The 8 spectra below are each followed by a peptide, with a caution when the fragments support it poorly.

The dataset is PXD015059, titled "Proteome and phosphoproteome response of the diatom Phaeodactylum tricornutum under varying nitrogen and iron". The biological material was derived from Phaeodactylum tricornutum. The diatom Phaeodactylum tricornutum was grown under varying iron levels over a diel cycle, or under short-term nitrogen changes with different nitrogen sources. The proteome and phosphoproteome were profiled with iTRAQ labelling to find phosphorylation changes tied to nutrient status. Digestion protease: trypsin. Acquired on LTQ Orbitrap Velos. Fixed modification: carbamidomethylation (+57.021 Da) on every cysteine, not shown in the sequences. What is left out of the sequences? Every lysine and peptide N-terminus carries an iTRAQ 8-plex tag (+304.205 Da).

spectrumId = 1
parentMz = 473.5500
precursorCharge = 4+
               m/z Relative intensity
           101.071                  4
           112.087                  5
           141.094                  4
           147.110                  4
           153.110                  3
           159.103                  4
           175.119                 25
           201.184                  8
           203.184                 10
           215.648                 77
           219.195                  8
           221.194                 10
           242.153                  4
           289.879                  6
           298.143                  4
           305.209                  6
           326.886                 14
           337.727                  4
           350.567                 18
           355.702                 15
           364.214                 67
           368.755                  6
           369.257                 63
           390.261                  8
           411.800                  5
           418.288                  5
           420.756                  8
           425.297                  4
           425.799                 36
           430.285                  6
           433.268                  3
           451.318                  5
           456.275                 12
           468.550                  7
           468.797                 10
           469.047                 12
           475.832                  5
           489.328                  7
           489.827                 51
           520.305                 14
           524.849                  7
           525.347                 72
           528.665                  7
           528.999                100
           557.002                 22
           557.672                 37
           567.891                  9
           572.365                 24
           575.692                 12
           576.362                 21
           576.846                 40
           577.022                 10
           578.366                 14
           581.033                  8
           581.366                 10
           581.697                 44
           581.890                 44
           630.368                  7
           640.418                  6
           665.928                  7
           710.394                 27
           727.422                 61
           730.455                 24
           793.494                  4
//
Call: KLQALPAEVRR picked at isotope +2 (almost certain, 99%)
Calculated mass: 1888.1832 Da
Protein: Delta-1-pyrroline-5-carboxylate synthase (P5CS, B7GBH2)
Neutral mass: 1890.171 Da (M+2 peak)
Fragment matches: 101.07 (Imm-Q), 112.09 (Imm-R-NH3), 175.12 (y1+), 215.65 (y3++), 355.70 (y6-NH3++), 364.21 (y6++), 369.26 (b1++), 420.76 (y7++), 425.80 (b2++), 430.29 (y3+), 456.28 (y8++), 468.55 (p-H2O++++), 468.80 (p-NH3++++), 469.05 (p-NH3++++ isotope), 489.83 (b3++), 520.31 (y9++), 525.35 (b4++), 572.37 (b10+++), 576.85 (y10++), 581.89 (b5++), 630.37 (y5+), 665.93 (b7++), 710.39 (y6-NH3+), 727.42 (y6+), 730.46 (b8++)

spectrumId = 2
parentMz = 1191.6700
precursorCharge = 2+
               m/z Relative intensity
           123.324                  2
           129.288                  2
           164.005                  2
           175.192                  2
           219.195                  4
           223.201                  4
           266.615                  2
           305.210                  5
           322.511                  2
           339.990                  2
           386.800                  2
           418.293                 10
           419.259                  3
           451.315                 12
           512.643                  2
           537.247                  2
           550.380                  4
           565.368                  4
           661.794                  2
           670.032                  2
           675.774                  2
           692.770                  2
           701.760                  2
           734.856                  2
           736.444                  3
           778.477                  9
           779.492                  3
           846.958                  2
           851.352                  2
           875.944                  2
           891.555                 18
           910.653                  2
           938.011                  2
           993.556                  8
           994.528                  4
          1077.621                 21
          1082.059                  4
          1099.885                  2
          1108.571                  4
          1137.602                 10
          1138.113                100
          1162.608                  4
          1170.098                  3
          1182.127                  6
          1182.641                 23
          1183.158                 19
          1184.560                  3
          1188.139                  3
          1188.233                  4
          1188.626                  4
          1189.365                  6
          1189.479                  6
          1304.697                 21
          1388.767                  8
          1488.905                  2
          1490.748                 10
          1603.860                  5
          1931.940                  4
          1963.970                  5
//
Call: IFNVIGEPVDEQGEVK picked at isotope +1 (almost certain, 99%)
Calculated mass: 2380.3099 Da
Protein: ATP synthase subunit beta, chloroplastic (atpB, A0T0D2)
Neutral mass: 2381.325 Da (M+1 peak)
Fragment matches: 305.21 (whole tag), 418.29 (b1+), 451.32 (y1+), 550.38 (y2+), 565.37 (b2+), 736.44 (y4+), 778.48 (b4+), 891.56 (b5+), 993.56 (y6+), 1077.62 (b7+), 1108.57 (y7+), 1182.64 (p-NH3++), 1304.70 (y9+), 1388.77 (b10+), 1490.75 (y11+), 1603.86 (y12+)

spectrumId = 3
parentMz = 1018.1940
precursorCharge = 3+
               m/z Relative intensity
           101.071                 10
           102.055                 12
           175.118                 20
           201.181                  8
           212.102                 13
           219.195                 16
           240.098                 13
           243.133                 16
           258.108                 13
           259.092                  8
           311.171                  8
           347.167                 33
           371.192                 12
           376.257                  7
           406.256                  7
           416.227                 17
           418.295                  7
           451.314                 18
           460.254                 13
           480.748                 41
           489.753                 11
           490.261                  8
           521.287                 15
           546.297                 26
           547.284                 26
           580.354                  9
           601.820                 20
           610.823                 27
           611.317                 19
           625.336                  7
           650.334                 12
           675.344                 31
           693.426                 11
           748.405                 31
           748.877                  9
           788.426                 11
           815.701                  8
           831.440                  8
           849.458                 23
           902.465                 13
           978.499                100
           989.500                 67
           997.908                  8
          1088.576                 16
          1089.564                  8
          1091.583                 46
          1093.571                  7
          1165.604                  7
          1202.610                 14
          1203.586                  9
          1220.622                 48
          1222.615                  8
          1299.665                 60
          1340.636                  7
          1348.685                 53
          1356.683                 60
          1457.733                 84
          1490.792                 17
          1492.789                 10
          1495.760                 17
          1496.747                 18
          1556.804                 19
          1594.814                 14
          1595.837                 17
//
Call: TN(+0.98)NLTELEQFVTGPNVSNIQSIGDR picked at isotope +1 (highly likely, 85%)
Calculated mass: 3050.5463 Da
Protein: Clathrin heavy chain (CHC, B7G4Y3)
Neutral mass: 3051.560 Da (M+1 peak)
Fragment matches: 101.07 (Imm-Q), 102.06 (Imm-E), 175.12 (y1+), 212.10 (int PN), 240.10 (int EQ-H2O), 243.13 (int EL), 258.11 (int EQ), 311.17 (int PNV), 347.17 (y3+), 371.19 (int LEQ), 406.26 (b1+), 460.25 (y4+), 521.29 (b2+), 547.28 (y5+), 601.82 (y11++), 650.33 (y12++), 675.34 (y6+), 748.41 (b4+), 788.43 (y7+), 831.44 (b5-H2O+), 849.46 (b5+), 902.47 (y8+), 978.50 (b6+), 989.50 (y9+), 1088.58 (y10+), 1091.58 (b7+), 1202.61 (y11+), 1203.59 (b8-NH3+), 1220.62 (b8+), 1299.67 (y12+), 1348.69 (b9+), 1356.68 (y13+), 1457.73 (y14+), 1495.76 (b10+), 1556.80 (y15+), 1594.81 (b11+)

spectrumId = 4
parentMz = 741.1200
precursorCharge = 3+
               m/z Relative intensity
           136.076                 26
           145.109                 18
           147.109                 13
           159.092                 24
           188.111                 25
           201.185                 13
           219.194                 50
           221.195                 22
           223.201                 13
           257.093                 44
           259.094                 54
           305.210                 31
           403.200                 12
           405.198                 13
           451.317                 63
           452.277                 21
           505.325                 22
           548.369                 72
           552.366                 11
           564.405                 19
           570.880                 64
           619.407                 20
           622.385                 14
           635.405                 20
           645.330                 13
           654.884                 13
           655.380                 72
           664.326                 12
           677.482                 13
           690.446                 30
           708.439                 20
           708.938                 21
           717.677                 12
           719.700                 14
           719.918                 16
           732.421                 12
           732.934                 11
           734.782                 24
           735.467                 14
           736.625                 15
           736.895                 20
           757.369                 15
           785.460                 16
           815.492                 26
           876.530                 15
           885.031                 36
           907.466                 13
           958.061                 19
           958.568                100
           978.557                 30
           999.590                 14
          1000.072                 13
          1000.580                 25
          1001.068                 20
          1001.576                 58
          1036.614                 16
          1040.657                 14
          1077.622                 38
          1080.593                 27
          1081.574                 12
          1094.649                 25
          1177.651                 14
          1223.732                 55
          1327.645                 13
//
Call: FSLIAEDGKVTK picked at isotope +1 (about even, 50%)
Neutral mass: 2220.338 Da (M+1 peak)
Fragment matches: 305.21 (whole tag), 451.32 (y1+), 452.28 (b1+), 552.37 (y2+), 570.88 (y5++), 719.92 (y8-NH3++), 734.78 (p-H2O+++), 785.46 (b9++), 876.53 (y11-NH3++), 885.03 (y11++), 1080.59 (b7+)

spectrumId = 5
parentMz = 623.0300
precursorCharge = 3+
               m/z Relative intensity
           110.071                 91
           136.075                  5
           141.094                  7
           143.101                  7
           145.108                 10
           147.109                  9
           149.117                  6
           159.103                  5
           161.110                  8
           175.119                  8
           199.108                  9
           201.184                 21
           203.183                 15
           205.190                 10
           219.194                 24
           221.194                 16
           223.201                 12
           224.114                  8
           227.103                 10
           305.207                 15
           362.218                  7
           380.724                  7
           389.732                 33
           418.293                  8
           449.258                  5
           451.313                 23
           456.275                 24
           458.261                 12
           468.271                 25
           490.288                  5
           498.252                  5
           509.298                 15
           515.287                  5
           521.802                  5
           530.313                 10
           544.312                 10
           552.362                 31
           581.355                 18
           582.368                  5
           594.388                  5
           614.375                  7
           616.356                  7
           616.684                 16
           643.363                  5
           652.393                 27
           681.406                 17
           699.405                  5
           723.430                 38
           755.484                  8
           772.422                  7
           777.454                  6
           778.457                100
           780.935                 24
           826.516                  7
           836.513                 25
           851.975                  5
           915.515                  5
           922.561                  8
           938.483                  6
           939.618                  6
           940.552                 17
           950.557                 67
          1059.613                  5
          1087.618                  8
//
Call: YLAALNHPETK picked at isotope +2 (almost certain, 99%)
Calculated mass: 1864.0668 Da
Protein: Porphobilinogen deaminase, chloroplastic (PTTT1_LOCUS54484, A0A8J9TGU4)
Neutral mass: 1866.068 Da (M+2 peak)
Fragment matches: 110.07 (Imm-H), 136.08 (Imm-Y), 199.11 (int PE-CO), 227.10 (int PE), 380.72 (y4-H2O++), 389.73 (y4++), 449.26 (y5-H2O++), 451.31 (y1+), 458.26 (y5++), 468.27 (b1+), 515.29 (y6++), 544.31 (b7++), 552.36 (y2+), 581.36 (b2+), 616.36 (p-H2O+++), 616.68 (p-NH3+++), 652.39 (b3+), 681.41 (y3+), 699.41 (y10++), 723.43 (b4+), 778.46 (y4+), 836.51 (b5+), 915.52 (y5+), 922.56 (a6+), 950.56 (b6+), 1059.61 (a7+), 1087.62 (b7+)

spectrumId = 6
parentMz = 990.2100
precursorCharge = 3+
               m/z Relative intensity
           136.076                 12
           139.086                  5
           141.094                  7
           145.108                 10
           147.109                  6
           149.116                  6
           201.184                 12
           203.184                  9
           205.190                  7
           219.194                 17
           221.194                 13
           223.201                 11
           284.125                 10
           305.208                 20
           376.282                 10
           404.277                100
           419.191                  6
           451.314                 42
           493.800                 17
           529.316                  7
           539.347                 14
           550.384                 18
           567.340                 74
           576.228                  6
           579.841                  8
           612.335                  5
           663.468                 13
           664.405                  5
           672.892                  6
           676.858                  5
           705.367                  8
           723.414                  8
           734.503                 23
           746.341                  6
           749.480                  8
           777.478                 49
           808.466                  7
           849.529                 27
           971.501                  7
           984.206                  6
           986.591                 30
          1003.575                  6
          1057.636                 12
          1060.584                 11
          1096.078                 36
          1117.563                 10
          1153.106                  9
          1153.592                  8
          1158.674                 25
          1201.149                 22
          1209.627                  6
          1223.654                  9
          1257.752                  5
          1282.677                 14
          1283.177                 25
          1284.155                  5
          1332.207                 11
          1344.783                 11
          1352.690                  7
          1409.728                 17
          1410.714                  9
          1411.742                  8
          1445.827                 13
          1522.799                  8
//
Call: VYPLPEGYEGLTSVTAHDALVK picked at isotope +1 (almost certain, 99%)
Calculated mass: 2966.6214 Da
Protein: Protein fucoxanthin chlorophyll a/c protein (Lhcr4, B7FQE1)
Neutral mass: 2967.608 Da (M+1 peak)
Fragment matches: 136.08 (Imm-Y), 284.13 (int PEG), 376.28 (a1+), 404.28 (b1+), 451.31 (y1+), 493.80 (y6++), 529.32 (y7++), 539.35 (a2+), 550.38 (y2+), 567.34 (b2+), 576.23 (int PEGYE), 579.84 (y8++), 663.47 (y3+), 664.41 (b3+), 672.89 (y10++), 723.41 (y11++), 734.50 (y4+), 749.48 (a4+), 777.48 (b4+), 808.47 (y13++), 849.53 (y5+), 984.21 (p-NH3+++), 986.59 (y6+), 1003.58 (b6+), 1057.64 (y7+), 1060.58 (b7+), 1096.08 (y18++), 1117.56 (b18++), 1158.67 (y8+), 1201.15 (y20++), 1209.63 (b20++), 1223.65 (b8+), 1257.75 (y9+), 1282.68 (y21++), 1283.18 (y21++ isotope), 1344.78 (y10+), 1352.69 (b9+), 1409.73 (b10+), 1445.83 (y11+), 1522.80 (b11+)

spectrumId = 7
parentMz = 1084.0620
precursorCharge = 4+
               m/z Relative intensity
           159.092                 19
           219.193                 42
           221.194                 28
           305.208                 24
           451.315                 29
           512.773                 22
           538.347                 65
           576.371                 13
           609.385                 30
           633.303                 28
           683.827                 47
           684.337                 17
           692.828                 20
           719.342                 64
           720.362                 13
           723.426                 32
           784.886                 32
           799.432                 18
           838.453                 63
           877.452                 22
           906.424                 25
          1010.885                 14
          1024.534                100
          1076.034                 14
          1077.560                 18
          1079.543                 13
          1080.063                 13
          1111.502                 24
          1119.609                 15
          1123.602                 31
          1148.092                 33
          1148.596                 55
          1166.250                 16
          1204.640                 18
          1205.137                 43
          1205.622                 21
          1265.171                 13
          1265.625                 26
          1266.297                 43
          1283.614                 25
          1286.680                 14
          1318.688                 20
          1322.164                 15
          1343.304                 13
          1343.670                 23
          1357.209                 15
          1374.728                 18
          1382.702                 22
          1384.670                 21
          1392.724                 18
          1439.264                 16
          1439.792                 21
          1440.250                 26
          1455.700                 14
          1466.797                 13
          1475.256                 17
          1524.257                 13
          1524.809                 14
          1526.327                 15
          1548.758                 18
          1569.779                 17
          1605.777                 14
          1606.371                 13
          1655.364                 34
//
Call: ASLGDESM(+15.99)TATALQDILGKDAAFDYVWDNASK picked at isotope +1 (highly likely, 90%)
Calculated mass: 4331.2036 Da
Protein: NAD-dependent epimerase/dehydratase domain-containing protein (PTTT1_LOCUS5212, A0A8J9S034)
Neutral mass: 4332.219 Da (M+1 peak)
Fragment matches: 159.09 (Imm-W), 451.32 (y1+), 512.77 (y6++), 538.35 (y2+), 576.37 (b3+), 609.39 (y3+), 692.83 (y9-NH3++), 723.43 (y4+), 838.45 (y5+), 877.45 (b6+), 1024.53 (y6+), 1079.54 (p-NH3++++), 1123.60 (y7+), 1148.09 (y15++), 1148.60 (y15++ isotope), 1204.64 (y16++), 1205.14 (y16++ isotope), 1283.61 (b10+), 1286.68 (y8+), 1318.69 (y18++), 1357.21 (b21++), 1382.70 (y19++), 1384.67 (b11+), 1392.72 (b22++), 1439.26 (y20++), 1455.70 (b12+), 1548.76 (y10+)

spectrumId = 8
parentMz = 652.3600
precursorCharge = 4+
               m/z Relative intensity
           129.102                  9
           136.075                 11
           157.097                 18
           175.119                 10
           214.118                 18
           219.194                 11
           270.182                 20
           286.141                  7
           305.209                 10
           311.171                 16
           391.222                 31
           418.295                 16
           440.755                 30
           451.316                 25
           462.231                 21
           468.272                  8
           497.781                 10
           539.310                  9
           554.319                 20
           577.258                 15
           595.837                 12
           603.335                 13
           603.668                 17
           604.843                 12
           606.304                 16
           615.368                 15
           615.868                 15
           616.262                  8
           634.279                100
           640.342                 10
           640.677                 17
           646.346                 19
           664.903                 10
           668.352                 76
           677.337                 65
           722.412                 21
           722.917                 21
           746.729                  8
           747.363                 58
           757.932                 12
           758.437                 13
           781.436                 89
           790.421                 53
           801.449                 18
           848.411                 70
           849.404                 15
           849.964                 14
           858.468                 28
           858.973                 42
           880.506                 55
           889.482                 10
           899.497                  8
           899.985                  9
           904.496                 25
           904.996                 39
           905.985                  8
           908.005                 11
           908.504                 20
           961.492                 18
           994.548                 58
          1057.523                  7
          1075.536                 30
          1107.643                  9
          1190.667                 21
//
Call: DADAIVNSADVYFAQLKR picked at isotope +2 (highly likely, 90%); alternatively DADAIVN(+0.98)SADVYFAQLKR picked at isotope +1 (less likely, 10%)
Deamidation and a 13C precursor both add about 1 Da.
Calculated mass: 2603.4169 Da
Protein: Uncharacterized protein (PHATRDRAFT_50175, B7GD72)
Neutral mass: 2605.411 Da (M+2 peak)
Fragment matches (first sequence): 136.08 (Imm-Y), 175.12 (y1+), 305.21 (whole tag), 606.30 (b3+), 615.37 (y7++), 615.87 (y7++ isotope), 664.90 (y8++), 677.34 (b4+), 722.41 (y9++), 722.92 (y9++ isotope), 757.93 (y10++), 758.44 (y10++ isotope), 790.42 (b5+), 801.45 (y11++), 849.96 (y12-NH3++), 858.47 (y12++), 858.97 (y12++ isotope), 889.48 (b6+), 899.50 (y13-NH3++), 908.01 (y13++), 908.50 (y13++ isotope)